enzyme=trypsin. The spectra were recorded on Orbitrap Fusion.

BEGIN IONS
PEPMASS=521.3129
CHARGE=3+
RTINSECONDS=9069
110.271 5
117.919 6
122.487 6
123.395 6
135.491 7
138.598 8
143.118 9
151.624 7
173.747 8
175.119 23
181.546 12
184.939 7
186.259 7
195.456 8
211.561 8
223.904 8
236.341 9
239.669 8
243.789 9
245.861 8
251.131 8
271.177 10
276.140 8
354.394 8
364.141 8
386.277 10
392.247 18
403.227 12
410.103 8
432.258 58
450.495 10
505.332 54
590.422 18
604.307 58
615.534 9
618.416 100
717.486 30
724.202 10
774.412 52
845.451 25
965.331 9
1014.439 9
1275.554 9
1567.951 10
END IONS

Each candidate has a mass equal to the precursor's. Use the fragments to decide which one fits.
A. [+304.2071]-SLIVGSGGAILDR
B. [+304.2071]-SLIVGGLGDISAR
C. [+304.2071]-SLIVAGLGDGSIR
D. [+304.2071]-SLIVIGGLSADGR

Result: C, [+304.2071]-SLIVAGLGDGSIR.

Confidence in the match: firm
Identified fragments:
mz,ion
175.119,y1
271.177,y2-17
392.247,b1
432.258,y4
505.332,b2
590.422,a3
604.307,y6
618.416,b3
717.486,b4
774.412,y8
845.451,y9